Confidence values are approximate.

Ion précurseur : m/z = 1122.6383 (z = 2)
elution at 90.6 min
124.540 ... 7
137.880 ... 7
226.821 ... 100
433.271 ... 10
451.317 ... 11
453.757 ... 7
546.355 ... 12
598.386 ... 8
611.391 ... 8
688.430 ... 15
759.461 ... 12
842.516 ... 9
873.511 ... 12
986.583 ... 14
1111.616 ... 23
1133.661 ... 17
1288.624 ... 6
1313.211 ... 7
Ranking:
- (+304.21)-QLAAANIFPGDMLFK(+304.21) - 99%
Chemical formula: C92[13C]14H168N20[15N]4O26S
Calculated mass: 2243.2633 Da
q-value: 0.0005
Neutral mass: 2243.262 Da
Matched peaks: y1 at 451.317, y2 at 598.386, y4 at 842.516, y7 at 1111.616, b1 at 433.271, b2 at 546.355, b4 at 688.430, b5 at 759.461, b6 at 873.511, b7 at 986.583, b8 at 1133.661

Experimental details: The proteins underwent trypsin digestion. Instrument | Orbitrap Fusion Lumos.